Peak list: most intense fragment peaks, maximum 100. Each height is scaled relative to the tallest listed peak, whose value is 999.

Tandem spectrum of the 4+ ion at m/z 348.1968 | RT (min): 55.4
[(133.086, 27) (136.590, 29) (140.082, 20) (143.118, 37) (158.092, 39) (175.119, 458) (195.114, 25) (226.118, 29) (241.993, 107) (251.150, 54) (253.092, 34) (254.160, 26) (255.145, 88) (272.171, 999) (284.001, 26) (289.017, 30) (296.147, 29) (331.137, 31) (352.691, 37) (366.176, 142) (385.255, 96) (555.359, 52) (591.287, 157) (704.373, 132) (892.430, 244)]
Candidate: LHDPQLMGIIPR
Confidence: very strong, 99%
Other contenders: n/a
Calculated monoisotopic mass: 1388.7598 Da
Precursor error: -1.3 ppm
Share of listed intensity explained: 90%
Neutral mass: 1388.758 Da
Explained peaks: 175.119 y1 +R; 272.171 y2 +P; 136.590 y2^2; 385.255 y3 +I; 555.359 y5 +GI; 251.150 b2 +LH; 366.176 b3 +D; 591.287 b5 +PQ; 296.147 b5^2; 704.373 b6 +L; 352.691 b6^2; 892.430 b8 +MG; 158.092 y1-NH3; 254.160 y2-H2O; 255.145 y2-NH3; 226.118 int. PQ; 253.092 int. HD

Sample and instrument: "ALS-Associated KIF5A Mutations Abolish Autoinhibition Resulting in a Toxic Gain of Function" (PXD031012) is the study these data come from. The sample was sourced from Homo sapiens. Experimental condition: strain: SK-N-AS; material: cell lysate; genotype: V5-KIF5A wild type; treatment: anti-V5 immunoprecipitation; time: 24 h after transfection; extract: V5 immunoprecipitate eluate; method: nanoLC C18, positive mode, DDA, Q Exactive. The peptides result from digestion with trypsin.